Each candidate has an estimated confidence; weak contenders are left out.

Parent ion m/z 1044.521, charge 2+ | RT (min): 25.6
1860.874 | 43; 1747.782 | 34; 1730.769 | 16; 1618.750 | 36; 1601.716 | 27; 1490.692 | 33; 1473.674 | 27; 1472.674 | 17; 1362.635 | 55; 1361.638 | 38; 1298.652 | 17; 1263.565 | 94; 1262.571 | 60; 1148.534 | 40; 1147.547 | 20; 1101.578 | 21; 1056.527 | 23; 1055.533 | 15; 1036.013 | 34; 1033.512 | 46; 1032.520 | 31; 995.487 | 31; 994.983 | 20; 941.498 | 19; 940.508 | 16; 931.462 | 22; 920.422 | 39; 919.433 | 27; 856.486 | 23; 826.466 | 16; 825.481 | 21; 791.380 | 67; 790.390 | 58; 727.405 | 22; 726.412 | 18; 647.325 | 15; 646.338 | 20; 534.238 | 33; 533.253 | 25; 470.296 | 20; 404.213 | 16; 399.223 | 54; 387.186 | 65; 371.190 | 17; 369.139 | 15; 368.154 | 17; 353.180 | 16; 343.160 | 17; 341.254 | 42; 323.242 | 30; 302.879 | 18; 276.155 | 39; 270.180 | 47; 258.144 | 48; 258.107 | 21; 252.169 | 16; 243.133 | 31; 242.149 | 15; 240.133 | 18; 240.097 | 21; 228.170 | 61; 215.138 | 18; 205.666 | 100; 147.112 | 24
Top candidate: VKLEQQ[+0.9840]VDDLEGSLEQEK
Confidence: likely
Could also be: VKLEQ[+0.9840]QVDDLEGSLEQEK, long shot
These differ only in where the modification sits.
Ion assignments for the first candidate: [(147.112, "y1"), (215.138, "int(LE-CO)"), (228.170, "b2"), (240.097, "int(EQ-H2O)"), (243.133, "int(LE)"), (258.107, "int(EQ)"), (258.144, "y2-H2O"), (276.155, "y2"), (323.242, "b3-H2O"), (341.254, "b3"), (353.180, "int(LEQ-H2O)"), (371.190, "int(LEQ)"), (387.186, "y3-NH3"), (404.213, "y3"), (470.296, "b4"), (533.253, "y4"), (646.338, "y5"), (727.405, "b6"), (790.390, "y7"), (826.466, "b7"), (919.433, "y8"), (941.498, "b8"), (994.983, "y17++"), (995.487, "y17++ M+1"), (1032.520, "y9"), (1036.013, "precursor-NH3++"), (1056.527, "b9"), (1147.547, "y10"), (1262.571, "y11"), (1263.565, "y11 M+1"), (1298.652, "b11"), (1361.638, "y12"), (1362.635, "y12 M+1"), (1472.674, "y13-H2O"), (1473.674, "y13-H2O M+1"), (1490.692, "y13"), (1601.716, "y14-NH3"), (1618.750, "y14"), (1730.769, "y15-NH3"), (1747.782, "y15"), (1860.874, "y16")]

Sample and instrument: The sample analysed here came from Mus musculus. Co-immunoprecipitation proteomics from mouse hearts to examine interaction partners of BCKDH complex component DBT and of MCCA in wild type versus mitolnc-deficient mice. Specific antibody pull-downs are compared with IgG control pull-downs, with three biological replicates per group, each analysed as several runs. Conditions of this sample: genotype: wild type; treatment: anti-MCCA antibody pull-down. Digestion of the proteins employed trypsin. These are HCD spectra acquired on Q Exactive.